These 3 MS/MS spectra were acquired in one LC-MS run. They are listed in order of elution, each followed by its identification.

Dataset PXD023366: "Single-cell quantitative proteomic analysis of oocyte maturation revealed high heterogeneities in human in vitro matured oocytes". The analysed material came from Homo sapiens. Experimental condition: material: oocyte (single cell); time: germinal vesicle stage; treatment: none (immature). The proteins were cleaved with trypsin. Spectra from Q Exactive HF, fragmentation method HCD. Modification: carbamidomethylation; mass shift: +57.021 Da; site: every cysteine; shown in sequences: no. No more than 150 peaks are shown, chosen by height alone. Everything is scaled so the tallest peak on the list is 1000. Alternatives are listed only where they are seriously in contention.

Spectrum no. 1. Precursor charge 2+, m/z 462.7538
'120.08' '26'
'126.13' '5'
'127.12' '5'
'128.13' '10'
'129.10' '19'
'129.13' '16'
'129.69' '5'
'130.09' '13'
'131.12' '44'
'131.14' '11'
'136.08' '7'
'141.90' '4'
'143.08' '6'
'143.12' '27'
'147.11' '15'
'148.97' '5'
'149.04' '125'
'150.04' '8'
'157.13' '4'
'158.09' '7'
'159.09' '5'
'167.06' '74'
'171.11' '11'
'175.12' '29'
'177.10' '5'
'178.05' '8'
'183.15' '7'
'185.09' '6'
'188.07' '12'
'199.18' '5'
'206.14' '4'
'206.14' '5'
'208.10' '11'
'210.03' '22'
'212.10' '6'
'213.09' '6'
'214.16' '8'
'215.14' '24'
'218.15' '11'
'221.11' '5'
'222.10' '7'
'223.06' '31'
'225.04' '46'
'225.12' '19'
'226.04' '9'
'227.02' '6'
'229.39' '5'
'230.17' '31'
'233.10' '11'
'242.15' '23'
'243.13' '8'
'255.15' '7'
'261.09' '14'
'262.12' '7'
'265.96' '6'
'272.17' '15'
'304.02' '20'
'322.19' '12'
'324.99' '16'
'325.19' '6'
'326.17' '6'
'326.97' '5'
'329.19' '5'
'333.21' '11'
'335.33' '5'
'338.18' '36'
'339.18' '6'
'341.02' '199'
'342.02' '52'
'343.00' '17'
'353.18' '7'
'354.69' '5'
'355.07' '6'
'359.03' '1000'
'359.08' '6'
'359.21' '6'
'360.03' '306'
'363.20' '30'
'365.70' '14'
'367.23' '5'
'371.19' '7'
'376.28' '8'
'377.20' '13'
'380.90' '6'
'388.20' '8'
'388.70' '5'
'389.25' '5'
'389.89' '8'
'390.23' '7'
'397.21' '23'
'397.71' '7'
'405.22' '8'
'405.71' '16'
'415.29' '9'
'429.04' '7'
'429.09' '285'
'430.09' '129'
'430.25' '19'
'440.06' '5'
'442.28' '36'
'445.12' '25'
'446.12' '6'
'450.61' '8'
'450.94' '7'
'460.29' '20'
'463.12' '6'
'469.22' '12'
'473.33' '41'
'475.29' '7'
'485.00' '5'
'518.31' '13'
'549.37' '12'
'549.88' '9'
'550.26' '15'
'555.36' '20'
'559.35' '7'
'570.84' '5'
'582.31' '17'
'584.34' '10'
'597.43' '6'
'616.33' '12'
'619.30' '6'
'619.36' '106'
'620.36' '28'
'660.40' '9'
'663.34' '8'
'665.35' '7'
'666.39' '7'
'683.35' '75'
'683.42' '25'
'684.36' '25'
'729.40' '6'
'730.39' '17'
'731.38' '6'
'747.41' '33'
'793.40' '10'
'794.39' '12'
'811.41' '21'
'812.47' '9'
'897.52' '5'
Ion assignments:
175.12  y1
322.19  y2
469.22  y3
582.31  y4
683.35  y5
811.41  y6
242.15  b2
158.09  y1-NH3
405.22  y3-CH4SO
518.31  y4-CH4SO
619.36  y5-CH4SO
665.35  y5-H2O
747.41  y6-CH4SO
793.40  y6-H2O
794.39  y6-NH3
397.21  y6-H2O^2
225.12  b2-NH3
325.19  b3-H2O
326.17  b3-NH3
214.16  a2
120.08  immonium F
397.71  y6-H2O^2 iso1
620.36  y5-CH4SO iso1
684.36  y5 iso1
Sequence: IQTLM[+15.9949]FR
P(correct): 90%
PTMs: oxidation on M5
Monoisotopic mass: 923.4899 Da
Error: +3.4 ppm
Observed mass: 923.493 Da

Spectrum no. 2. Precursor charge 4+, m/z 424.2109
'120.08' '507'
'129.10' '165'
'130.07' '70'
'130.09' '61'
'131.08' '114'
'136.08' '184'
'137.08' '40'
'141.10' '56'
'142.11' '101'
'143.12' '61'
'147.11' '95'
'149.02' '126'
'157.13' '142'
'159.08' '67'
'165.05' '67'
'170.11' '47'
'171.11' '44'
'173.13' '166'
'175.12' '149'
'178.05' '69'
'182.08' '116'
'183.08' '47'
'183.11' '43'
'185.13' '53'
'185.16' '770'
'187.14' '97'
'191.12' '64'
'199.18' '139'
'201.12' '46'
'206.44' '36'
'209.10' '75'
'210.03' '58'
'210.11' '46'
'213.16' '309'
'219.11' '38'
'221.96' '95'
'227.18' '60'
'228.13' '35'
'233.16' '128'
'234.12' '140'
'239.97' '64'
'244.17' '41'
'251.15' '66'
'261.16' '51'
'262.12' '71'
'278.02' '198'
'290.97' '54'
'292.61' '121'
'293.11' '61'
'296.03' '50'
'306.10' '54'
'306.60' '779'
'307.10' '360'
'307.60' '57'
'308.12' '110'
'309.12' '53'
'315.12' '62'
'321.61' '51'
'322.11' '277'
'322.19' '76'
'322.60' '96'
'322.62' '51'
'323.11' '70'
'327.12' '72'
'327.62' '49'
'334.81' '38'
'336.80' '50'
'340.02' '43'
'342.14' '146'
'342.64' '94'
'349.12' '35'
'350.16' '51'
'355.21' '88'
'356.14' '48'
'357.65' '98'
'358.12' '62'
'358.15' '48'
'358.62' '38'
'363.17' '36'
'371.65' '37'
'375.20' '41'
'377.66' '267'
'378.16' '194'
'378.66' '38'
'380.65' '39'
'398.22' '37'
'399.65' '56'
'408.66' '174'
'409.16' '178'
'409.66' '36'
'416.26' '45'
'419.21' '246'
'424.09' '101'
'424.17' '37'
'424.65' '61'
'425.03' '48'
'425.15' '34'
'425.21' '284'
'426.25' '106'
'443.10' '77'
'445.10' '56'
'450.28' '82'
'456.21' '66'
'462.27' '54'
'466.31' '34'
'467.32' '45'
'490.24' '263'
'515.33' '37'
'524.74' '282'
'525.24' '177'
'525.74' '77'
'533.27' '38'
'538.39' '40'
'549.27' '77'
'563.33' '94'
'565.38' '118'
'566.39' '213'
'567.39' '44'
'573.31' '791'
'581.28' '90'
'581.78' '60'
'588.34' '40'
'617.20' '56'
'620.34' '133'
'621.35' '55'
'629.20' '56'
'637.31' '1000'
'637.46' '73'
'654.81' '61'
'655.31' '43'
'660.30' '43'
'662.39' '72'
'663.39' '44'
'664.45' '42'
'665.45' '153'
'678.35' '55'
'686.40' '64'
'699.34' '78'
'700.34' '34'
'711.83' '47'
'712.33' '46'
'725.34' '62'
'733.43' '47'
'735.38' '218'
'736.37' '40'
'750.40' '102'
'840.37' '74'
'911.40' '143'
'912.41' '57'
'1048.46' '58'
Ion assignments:
175.12  y1
322.19  y2
450.28  y3
725.34  y5
363.17  y5^2
840.37  y6
911.40  y7
456.21  y7^2
1048.46  y8
524.74  y8^2
350.16  y8^3
581.28  y9^2
654.81  y10^2
711.83  y11^2
159.08  b2
533.27  b5
131.08  a2
244.17  a3
120.08  immonium F
525.24  y8^2 iso1
525.74  y8^2 iso2
581.78  y9^2 iso1
655.31  y10^2 iso1
712.33  y11^2 iso1
912.41  y7 iso1
Sequence: GTINFLHADCDKFR
P(correct): 90%
PTMs: only the fixed ones
Monoisotopic mass: 1692.8042 Da
Error: +6.1 ppm
Observed mass: 1692.814 Da

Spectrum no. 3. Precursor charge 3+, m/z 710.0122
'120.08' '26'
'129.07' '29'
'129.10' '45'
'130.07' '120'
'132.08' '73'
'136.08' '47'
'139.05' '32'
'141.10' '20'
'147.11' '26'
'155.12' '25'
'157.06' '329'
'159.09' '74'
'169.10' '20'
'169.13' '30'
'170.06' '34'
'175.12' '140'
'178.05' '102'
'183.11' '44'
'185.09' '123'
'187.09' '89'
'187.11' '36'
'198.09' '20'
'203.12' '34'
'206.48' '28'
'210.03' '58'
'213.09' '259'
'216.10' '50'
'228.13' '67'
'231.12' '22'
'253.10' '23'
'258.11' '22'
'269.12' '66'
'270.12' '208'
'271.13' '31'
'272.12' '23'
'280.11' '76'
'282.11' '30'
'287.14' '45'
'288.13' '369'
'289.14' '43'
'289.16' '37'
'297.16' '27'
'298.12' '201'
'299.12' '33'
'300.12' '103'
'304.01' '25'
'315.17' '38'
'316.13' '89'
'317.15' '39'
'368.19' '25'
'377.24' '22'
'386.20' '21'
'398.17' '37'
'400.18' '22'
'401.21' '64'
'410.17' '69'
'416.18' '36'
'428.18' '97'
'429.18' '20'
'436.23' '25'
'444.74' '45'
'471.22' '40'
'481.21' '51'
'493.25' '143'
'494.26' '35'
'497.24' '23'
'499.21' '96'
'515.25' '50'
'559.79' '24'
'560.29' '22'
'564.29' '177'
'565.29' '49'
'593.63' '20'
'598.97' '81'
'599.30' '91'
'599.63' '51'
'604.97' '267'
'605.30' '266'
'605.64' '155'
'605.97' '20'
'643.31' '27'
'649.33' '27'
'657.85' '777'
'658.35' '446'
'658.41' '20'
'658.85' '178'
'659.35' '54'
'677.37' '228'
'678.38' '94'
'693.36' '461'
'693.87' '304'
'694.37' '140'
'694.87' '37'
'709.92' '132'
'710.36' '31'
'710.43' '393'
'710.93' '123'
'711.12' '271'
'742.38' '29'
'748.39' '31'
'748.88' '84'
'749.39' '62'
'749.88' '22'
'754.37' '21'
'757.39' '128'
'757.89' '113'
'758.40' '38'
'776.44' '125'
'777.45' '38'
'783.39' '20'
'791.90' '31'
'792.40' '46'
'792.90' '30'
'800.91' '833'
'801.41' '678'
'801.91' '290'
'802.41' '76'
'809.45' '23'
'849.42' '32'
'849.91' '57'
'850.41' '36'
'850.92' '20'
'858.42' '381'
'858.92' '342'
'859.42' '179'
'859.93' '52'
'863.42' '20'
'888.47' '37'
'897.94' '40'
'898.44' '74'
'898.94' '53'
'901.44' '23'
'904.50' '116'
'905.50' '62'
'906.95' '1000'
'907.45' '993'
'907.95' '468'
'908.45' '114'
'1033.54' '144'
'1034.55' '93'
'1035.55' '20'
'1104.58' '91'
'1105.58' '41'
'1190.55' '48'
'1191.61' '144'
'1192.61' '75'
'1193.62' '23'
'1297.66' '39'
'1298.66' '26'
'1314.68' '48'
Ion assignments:
175.12  y1
401.21  y3
888.47  y7
444.74  y7^2
559.79  y9^2
1314.68  y11
657.85  y11^2
693.36  y12^2
757.39  y13^2
800.91  y14^2
858.42  y15^2
906.95  y16^2
604.97  y16^3
316.13  b2
287.14  y2-NH3
436.23  y7-NH3^2
1297.66  y11-NH3
649.33  y11-NH3^2
748.39  y13-H2O^2
748.88  y13-NH3^2
791.90  y14-H2O^2
792.40  y14-NH3^2
849.42  y15-H2O^2
849.91  y15-NH3^2
897.94  y16-H2O^2
898.44  y16-NH3^2
298.12  b2-H2O
288.13  a2
141.10  int AP-CO
169.10  int AP
185.09  int PD-CO
198.09  int SQ-H2O
213.09  int PD
216.10  int SQ
282.11  int PDS-H2O
297.16  int QAP
300.12  int PDS
428.18  int PDSQ
499.21  int PDSQA
159.09  immonium W
289.14  a2 iso1
299.12  b2-H2O iso1
429.18  int PDSQ iso1
560.29  y9^2 iso1
605.30  y16^3 iso1
605.64  y16^3 iso2
605.97  y16^3 iso3
658.35  y11^2 iso1
658.85  y11^2 iso2
659.35  y11^2 iso3
693.87  y12^2 iso1
694.37  y12^2 iso2
694.87  y12^2 iso3
749.39  y13-NH3^2 iso1
749.88  y13-NH3^2 iso2
757.89  y13^2 iso1
758.40  y13^2 iso2
792.90  y14-NH3^2 iso1
801.41  y14^2 iso1
801.91  y14^2 iso2
802.41  y14^2 iso3
850.41  y15-NH3^2 iso1
850.92  y15-NH3^2 iso2
858.92  y15^2 iso1
859.42  y15^2 iso2
859.93  y15^2 iso3
898.94  y16-NH3^2 iso1
907.45  y16^2 iso1
907.95  y16^2 iso2
908.45  y16^2 iso3
1298.66  y11-NH3 iso1
Sequence: EWPDSQAPVTEIMSRPER
P(correct): 99%
PTMs: none
Monoisotopic mass: 2127.0055 Da
Error: +4.4 ppm
Observed mass: 2127.015 Da